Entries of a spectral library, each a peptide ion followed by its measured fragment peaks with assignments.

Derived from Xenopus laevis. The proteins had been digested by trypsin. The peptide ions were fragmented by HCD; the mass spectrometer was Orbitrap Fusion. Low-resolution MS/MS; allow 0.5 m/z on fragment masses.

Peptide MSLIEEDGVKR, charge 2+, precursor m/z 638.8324
- 129.04 [46]
- 130.08 [16]
- 131.06 [36]
- 147.04 [27]
- 175.12 [27] [y1]
- 185.20 [17]
- 201.13 [22] [b2-H2O]
- 218.16 [30]
- 219.10 [21] [b2]
- 225.15 [15]
- 242.21 [28]
- 244.18 [24]
- 314.14 [63] [b3-H2O]
- 315.08 [11]
- 322.13 [9]
- 331.22 [9]
- 332.19 [24] [b3]
- 343.14 [8]
- 417.20 [12] [a4]
- 432.18 [22]
- 454.10 [14]
- 459.21 [37] [y4]
- 460.17 [14] [y4 13C]
- 473.44 [23] [y8(2+)]
- 509.19 [18]
- 553.23 [21]
- 573.50 [25] [y10(2+)]
- 574.30 [32] [y5]
- 575.29 [28]
- 595.39 [48]
- 620.79 [26]
- 621.69 [17]
- 629.51 [21]
- 694.37 [15]
- 703.31 [34] [y6]
- 704.28 [18] [y6 13C]
- 719.32 [8]
- 743.39 [9]
- 750.57 [7]
- 751.97 [8]
- 808.37 [17]
- 814.42 [18] [y7-H2O]
- 815.38 [11]
- 832.33 [100] [y7]
- 833.42 [42] [y7 13C]
- 869.46 [10]
- 922.43 [21]
- 929.33 [7]
- 945.45 [66] [y8]
- 946.42 [26] [y8 13C]
- 982.35 [7]
- 992.53 [8]
- 1019.49 [10]
- 1036.50 [74]
- 1037.54 [11]
- 1058.51 [13] [y9]
- 1059.47 [16]
- 1063.41 [8]
- 1129.60 [5]
- 1130.48 [8]
- 1145.66 [15] [y10]
- 1146.60 [11] [y10 13C]
- 1147.52 [19]
- 1175.45 [12]
Match probability: 0.99

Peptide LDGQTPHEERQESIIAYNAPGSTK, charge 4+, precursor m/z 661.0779
- 129.05 [27] [y1-H2O]
- 130.05 [11]
- 136.07 [56] [immonium Y]
- 147.19 [15] [y1]
- 183.03 [11]
- 186.16 [14]
- 201.21 [17]
- 229.15 [13] [b2]
- 245.23 [14] [y5(2+)]
- 248.19 [12] [y2]
- 278.13 [12]
- 299.14 [7]
- 325.26 [7]
- 343.10 [7]
- 361.17 [7]
- 389.22 [6]
- 392.23 [9] [y4]
- 394.48 [7]
- 402.13 [10]
- 471.22 [16] [y5-H2O]
- 489.22 [100] [y5]
- 490.27 [32] [y5 13C]
- 491.29 [11]
- 497.51 [19]
- 504.22 [11] [b9(2+)]
- 547.75 [10]
- 560.27 [30] [y6]
- 561.19 [10] [y6 13C]
- 589.47 [10]
- 596.39 [11]
- 674.18 [33] [y7]
- 675.30 [21]
- 697.07 [18]
- 745.10 [22]
- 745.95 [38]
- 754.46 [86] [b13(2+)]
- 755.35 [30]
- 797.59 [21]
- 799.23 [13]
- 802.11 [57] [b14-H2O(2+)]
- 810.70 [25] [b14(2+)]
- 811.51 [60]
- 837.41 [43] [y8]
- 843.70 [25] [y23(3+)]
- 867.74 [28] [b15(2+)]
- 903.20 [27] [b16(2+)]
- 904.08 [17]
- 908.37 [29] [y9]
- 909.45 [17] [y9 13C]
- 948.41 [10]
- 984.68 [11] [b17(2+)]
- 1016.24 [8]
- 1021.51 [9] [y10]
- 1041.57 [7] [b18(2+)]
- 1055.94 [10]
- 1064.14 [31] [y19(2+)]
- 1065.08 [11]
- 1106.37 [9]
- 1107.54 [6]
- 1114.98 [12] [y20(2+)]
- 1134.58 [5] [y11]
- 1177.14 [4]
- 1219.60 [5]
- 1291.52 [4] [b11]
Match probability: 0.99

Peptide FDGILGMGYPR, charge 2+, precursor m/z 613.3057
- 120.18 [15]
- 129.11 [13]
- 143.14 [14]
- 147.21 [6]
- 159.04 [22]
- 175.16 [10] [y1]
- 217.12 [10]
- 235.08 [14] [a2]
- 255.09 [13] [y2-NH3]
- 263.06 [28] [b2]
- 272.16 [15] [y2]
- 286.12 [10]
- 320.08 [58] [b3]
- 321.06 [11]
- 369.11 [6]
- 387.16 [19]
- 388.23 [9]
- 389.29 [6]
- 405.17 [28] [a4]
- 424.89 [16]
- 433.16 [8] [b4]
- 481.64 [10]
- 492.20 [19] [y4]
- 494.19 [9]
- 501.38 [4]
- 518.32 [5] [a5]
- 545.02 [3]
- 550.35 [3]
- 551.23 [3]
- 557.77 [3]
- 607.40 [6]
- 623.24 [15] [y5]
- 624.26 [6] [y5 13C]
- 680.30 [77] [y6]
- 681.29 [35] [y6 13C]
- 713.31 [6]
- 742.57 [6]
- 751.74 [4]
- 793.41 [100] [y7]
- 794.36 [55] [y7 13C]
- 795.34 [8]
- 814.90 [12]
- 828.77 [3]
- 829.58 [4]
- 848.53 [3]
- 853.94 [3]
- 856.41 [2]
- 906.45 [5] [y8]
- 912.41 [5]
- 938.66 [4]
- 950.55 [11]
- 963.50 [23] [y9]
- 964.47 [21]
- 1017.60 [2]
- 1023.29 [4]
- 1052.44 [2]
- 1078.46 [13] [y10]
- 1079.55 [9] [y10 13C]
- 1089.45 [2]
- 1131.20 [2]
- 1162.33 [3]
- 1164.53 [2]
- 1187.94 [2]
- 1193.37 [2]
Match probability: 0.99

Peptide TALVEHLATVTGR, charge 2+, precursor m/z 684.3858
- 129.12 [24]
- 130.04 [8]
- 136.09 [14]
- 169.06 [10]
- 173.12 [15] [b2]
- 175.14 [15] [y1]
- 213.19 [5]
- 233.15 [6]
- 241.15 [4]
- 258.05 [6]
- 276.15 [5]
- 286.19 [23] [b3]
- 340.18 [5]
- 341.06 [5]
- 345.24 [8]
- 359.20 [5] [y7(2+)]
- 376.16 [4]
- 385.18 [6] [b4]
- 411.20 [6]
- 427.85 [15] [y8(2+)]
- 428.93 [6]
- 430.11 [5]
- 432.27 [6] [y4]
- 492.40 [8] [y9(2+)]
- 533.38 [10] [y5]
- 537.34 [14]
- 576.91 [9]
- 585.99 [100]
- 586.95 [20]
- 598.20 [9] [y11(2+)]
- 604.29 [23] [y6]
- 639.29 [33]
- 667.28 [12]
- 717.39 [20] [y7]
- 718.36 [9] [y7 13C]
- 741.46 [7]
- 764.36 [6] [b7]
- 767.43 [6]
- 768.32 [5]
- 835.39 [3] [b8]
- 842.37 [4]
- 852.32 [3]
- 854.46 [28] [y8]
- 855.46 [13] [y8 13C]
- 895.43 [5]
- 961.52 [3]
- 962.43 [4]
- 965.56 [3] [y9-H2O]
- 976.50 [4]
- 983.45 [27] [y9]
- 984.45 [18] [y9 13C]
- 1073.52 [6]
- 1074.54 [4]
- 1076.45 [10]
- 1077.55 [8]
- 1082.57 [12] [y10]
- 1083.57 [8] [y10 13C]
- 1108.55 [2] [a11]
- 1170.59 [7]
- 1171.65 [9]
- 1174.56 [2]
- 1195.67 [4] [y11]
- 1196.60 [3] [y11 13C]
- 1255.50 [1]
Match probability: 0.99

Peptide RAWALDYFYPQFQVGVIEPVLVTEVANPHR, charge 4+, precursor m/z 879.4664
- 120.22 [20]
- 129.15 [15] [a1]
- 136.10 [77] [immonium Y]
- 169.22 [14]
- 175.16 [17] [y1]
- 197.17 [12]
- 203.15 [15]
- 226.16 [35]
- 227.07 [17]
- 228.16 [14]
- 244.18 [26]
- 276.13 [14]
- 310.25 [19]
- 373.22 [15]
- 409.16 [23] [y3]
- 501.24 [15]
- 523.20 [14] [y4]
- 524.23 [16]
- 570.72 [23]
- 593.95 [26] [b9(2+)]
- 595.22 [14]
- 616.17 [15]
- 639.87 [14]
- 666.45 [35] [y12(2+)]
- 683.73 [15]
- 693.27 [13] [y6]
- 694.36 [16]
- 705.00 [29]
- 713.35 [24] [b6]
- 714.44 [21]
- 777.67 [19]
- 778.81 [18]
- 779.96 [15]
- 822.35 [29] [y7]
- 831.57 [15] [y22(3+)]
- 876.35 [19] [b7]
- 877.47 [21]
- 922.53 [18]
- 923.48 [58] [y8]
- 924.43 [23] [y8 13C]
- 995.54 [13]
- 998.51 [15]
- 999.62 [15]
- 1000.57 [14]
- 1022.46 [36] [y9]
- 1023.46 [76] [b8]
- 1024.37 [41] [b8 13C]
- 1053.35 [14]
- 1085.62 [16]
- 1135.57 [31] [y10]
- 1158.55 [41] [a9]
- 1159.54 [28]
- 1186.56 [100] [b9]
- 1187.53 [68] [b9 13C]
- 1188.48 [31]
- 1262.30 [13]
- 1269.12 [12]
- 1331.62 [56] [y12]
- 1332.63 [40] [y12 13C]
- 1333.71 [16]
- 1382.61 [14]
- 1412.68 [14]
- 1413.49 [13]
- 1461.76 [16] [b25(2+)]
Match probability: 0.99

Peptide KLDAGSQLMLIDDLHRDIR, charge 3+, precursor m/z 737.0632
- 129.07 [98]
- 136.10 [100]
- 147.11 [30]
- 173.14 [25]
- 175.14 [42] [y1]
- 199.22 [21]
- 200.20 [21]
- 201.21 [17]
- 215.08 [15]
- 244.12 [32]
- 288.23 [49] [y2]
- 294.17 [15]
- 301.12 [15]
- 312.14 [15]
- 334.17 [16]
- 364.18 [16]
- 387.17 [18]
- 395.17 [33]
- 405.34 [17] [y6(2+)]
- 421.25 [16]
- 447.53 [29]
- 466.16 [37]
- 489.09 [26]
- 495.62 [18]
- 500.24 [39]
- 528.44 [17]
- 549.02 [20]
- 550.28 [17]
- 556.20 [16]
- 567.22 [18]
- 601.34 [20]
- 633.33 [22] [y10(2+)]
- 637.28 [30]
- 640.50 [22]
- 658.59 [16]
- 698.87 [32] [y11(2+)]
- 705.12 [26]
- 732.56 [34]
- 733.30 [31]
- 786.32 [40]
- 800.49 [19]
- 803.43 [28]
- 818.30 [21]
- 820.00 [20]
- 833.59 [21]
- 846.49 [23]
- 927.00 [30] [y16(2+)]
- 938.61 [29]
- 952.93 [23]
- 961.55 [33] [b17(2+)]
- 969.31 [21]
- 984.72 [64] [y17(2+)]
- 1026.24 [14]
- 1041.08 [28] [y18(2+)]
- 1046.71 [18]
- 1051.41 [14]
- 1057.43 [13] [b10]
- 1071.17 [15]
- 1108.30 [12]
- 1117.06 [12]
- 1140.63 [13]
- 1188.61 [12]
- 1210.43 [15]
- 1245.59 [12]
Match probability: 0.99